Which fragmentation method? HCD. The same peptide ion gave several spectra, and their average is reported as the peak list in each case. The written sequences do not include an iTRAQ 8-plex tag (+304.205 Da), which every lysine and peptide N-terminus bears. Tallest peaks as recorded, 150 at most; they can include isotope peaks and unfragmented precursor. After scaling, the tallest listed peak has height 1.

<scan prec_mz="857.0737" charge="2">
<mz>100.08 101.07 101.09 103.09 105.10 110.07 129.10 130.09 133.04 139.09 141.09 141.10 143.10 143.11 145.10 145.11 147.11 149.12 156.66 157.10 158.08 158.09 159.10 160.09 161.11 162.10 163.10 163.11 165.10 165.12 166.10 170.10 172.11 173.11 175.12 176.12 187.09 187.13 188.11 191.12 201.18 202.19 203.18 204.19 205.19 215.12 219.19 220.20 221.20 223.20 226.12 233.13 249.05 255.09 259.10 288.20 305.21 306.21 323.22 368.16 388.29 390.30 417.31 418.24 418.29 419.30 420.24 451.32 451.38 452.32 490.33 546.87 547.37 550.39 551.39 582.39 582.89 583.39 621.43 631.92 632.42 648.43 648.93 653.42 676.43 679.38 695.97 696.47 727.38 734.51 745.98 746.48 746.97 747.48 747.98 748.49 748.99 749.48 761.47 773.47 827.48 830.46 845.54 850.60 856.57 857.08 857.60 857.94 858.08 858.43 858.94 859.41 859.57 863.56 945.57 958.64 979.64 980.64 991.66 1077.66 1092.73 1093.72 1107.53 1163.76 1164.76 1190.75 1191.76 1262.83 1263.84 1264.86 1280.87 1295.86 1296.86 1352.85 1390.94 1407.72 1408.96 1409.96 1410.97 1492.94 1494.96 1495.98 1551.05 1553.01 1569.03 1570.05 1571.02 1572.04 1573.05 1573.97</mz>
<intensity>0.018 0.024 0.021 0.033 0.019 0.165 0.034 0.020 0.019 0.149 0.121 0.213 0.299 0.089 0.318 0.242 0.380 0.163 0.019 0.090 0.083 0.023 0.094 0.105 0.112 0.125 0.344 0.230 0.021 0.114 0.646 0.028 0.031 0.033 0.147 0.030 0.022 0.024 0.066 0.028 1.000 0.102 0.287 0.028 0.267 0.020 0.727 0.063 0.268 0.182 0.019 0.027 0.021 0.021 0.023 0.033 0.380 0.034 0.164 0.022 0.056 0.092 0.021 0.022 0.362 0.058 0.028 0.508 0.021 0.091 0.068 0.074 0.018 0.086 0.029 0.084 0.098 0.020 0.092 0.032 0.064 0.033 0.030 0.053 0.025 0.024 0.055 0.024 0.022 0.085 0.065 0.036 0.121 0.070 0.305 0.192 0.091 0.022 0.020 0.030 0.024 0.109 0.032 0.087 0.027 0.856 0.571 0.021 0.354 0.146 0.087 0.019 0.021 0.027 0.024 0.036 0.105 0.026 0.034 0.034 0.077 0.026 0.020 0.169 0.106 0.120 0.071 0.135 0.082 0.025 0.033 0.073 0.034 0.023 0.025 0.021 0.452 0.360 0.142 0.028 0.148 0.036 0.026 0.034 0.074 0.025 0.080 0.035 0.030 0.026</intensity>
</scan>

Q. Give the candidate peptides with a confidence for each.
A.
- IKELAVK - 0.99

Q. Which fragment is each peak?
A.
intact tag	305.21
intact tag+i	306.21
a1	390.30
b1	418.29
b1+i	419.30
y1	451.32
y1+i	452.32
b4^2	546.87
b4^2+i	547.37
y2	550.39
y2+i	551.39
b5^2	582.39
b5^2+i	582.89
b5^2+2i	583.39
y3	621.43
b6^2	631.92
y6^2	648.43
y6^2+i	648.93
y4	734.51
y5-H2O	845.54
b2	850.60
precursor^2	857.08
y5	863.56
b3	979.64
b3+i	980.64
b4	1092.73
b4+i	1093.72
b5	1163.76
b5+i	1164.76
b6	1262.83
b6+i	1263.84
b6+2i	1264.86
y6	1295.86
y6+i	1296.86

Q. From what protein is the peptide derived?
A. Dihydrolipoyllysine-residue succinyltransferase component of 2-oxoglutarate dehydrogenase complex (sucB, P0AFG6), residues 299 to 305.

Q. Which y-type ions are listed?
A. y1, y2, y3, y4, y5 and y6.